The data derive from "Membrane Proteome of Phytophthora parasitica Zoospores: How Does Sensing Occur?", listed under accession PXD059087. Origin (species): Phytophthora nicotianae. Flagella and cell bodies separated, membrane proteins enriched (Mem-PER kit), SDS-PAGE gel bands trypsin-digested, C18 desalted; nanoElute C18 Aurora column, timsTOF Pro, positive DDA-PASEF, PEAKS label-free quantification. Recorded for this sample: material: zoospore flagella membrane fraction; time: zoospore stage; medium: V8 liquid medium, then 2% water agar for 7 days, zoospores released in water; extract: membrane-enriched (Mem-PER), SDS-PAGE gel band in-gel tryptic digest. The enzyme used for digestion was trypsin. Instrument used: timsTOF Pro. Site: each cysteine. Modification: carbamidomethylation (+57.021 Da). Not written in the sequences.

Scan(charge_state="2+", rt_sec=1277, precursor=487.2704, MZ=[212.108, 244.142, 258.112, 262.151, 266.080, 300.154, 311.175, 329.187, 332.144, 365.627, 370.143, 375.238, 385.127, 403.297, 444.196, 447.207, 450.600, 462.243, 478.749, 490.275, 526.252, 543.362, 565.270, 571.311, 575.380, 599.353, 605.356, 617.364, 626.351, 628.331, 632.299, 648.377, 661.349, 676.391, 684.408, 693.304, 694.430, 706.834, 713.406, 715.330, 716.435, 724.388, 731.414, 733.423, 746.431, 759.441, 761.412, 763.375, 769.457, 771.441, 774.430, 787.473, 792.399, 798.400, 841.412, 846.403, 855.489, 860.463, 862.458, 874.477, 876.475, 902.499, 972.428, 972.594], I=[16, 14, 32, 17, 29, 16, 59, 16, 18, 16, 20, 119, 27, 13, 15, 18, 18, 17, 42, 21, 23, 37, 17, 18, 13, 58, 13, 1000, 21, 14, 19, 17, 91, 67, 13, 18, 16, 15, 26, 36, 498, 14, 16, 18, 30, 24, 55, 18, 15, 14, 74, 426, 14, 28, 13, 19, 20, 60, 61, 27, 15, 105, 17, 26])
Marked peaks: 262.151: y2; 375.238: y3; 617.364: y5; 716.435: y6; 787.473: y7; 902.499: y8; 258.112: b3; 244.142: y2-H2O; 599.353: y5-H2O; 769.457: y7-H2O
Sequence: ADAVEILSR
Assignment confidence: 99%
Runners-up: none close
Elemental formula: C41H72N12O15; Precursor error: +2.3 ppm; Matched intensity: 62%; Cleavages seen: 6 of 8; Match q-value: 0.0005; Protein: malate dehydrogenase (AM587_10007696, W2NFM1); Organism: Phytophthora nicotianae; Neutral mass: 972.526 Da